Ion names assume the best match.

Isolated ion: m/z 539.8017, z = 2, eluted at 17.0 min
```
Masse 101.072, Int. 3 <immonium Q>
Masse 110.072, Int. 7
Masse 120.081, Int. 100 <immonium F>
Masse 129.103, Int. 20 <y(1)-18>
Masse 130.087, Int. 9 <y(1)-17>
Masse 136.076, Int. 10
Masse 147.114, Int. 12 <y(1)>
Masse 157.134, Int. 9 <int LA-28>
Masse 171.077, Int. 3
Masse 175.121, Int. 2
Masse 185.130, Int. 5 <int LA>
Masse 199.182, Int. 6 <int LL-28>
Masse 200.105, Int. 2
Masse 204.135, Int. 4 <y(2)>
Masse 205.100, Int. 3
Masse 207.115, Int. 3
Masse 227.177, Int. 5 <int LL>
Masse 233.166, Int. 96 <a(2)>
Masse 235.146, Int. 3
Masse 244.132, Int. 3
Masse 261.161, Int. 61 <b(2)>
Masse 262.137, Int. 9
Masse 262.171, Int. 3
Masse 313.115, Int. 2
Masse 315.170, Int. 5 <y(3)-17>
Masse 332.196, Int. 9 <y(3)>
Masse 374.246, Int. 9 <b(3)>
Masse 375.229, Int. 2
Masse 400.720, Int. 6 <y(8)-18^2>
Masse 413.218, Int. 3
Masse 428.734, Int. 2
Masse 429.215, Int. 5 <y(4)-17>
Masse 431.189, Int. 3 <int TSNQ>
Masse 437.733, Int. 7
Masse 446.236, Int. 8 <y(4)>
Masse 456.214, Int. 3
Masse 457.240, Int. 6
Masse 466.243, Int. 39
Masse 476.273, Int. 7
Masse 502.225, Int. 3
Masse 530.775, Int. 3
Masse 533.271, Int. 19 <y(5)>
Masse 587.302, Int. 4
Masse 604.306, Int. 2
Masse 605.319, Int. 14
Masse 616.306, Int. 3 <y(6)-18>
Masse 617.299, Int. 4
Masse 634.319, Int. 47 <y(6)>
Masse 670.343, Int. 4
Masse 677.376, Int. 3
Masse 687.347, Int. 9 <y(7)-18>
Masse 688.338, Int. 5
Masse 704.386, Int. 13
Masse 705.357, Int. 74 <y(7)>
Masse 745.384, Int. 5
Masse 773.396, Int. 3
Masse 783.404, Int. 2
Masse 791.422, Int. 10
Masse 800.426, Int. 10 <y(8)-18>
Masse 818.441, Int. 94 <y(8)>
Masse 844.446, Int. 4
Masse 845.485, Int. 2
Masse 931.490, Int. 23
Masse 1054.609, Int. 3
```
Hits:
1. FLLATSNQGK	confident
Chemical formula: C48H79N13O15; Theoretical neutral mass: 1077.5819 Da; Precursor mass error: +6.5 ppm; Intensity explained: 74%; Backbone bonds with an ion: 8 of 9; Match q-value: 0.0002; Source protein: dITP/XTP pyrophosphatase (DEACI_0113, A0A8S0XUJ2); Protein's organism: Acididesulfobacillus acetoxydans; Neutral mass: 1077.589 Da; Order not shown by the fragments: F1-L2

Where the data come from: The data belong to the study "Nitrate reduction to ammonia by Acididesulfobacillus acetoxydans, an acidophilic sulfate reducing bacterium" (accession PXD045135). The sample derives from Acididesulfobacillus acetoxydans. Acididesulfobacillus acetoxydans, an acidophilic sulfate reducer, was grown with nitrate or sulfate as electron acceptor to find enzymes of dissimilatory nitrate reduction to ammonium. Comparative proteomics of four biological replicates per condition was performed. Sample conditions: strain: DSM 29876; material: cells; medium: anoxic basal medium with glycerol and yeast extract; time: mid-exponential phase; treatment: nitrate as electron acceptor (20 mM nitrate). Digestion protease: trypsin. The peptide ions were fragmented by HCD; the mass spectrometer was Orbitrap Exploris 480.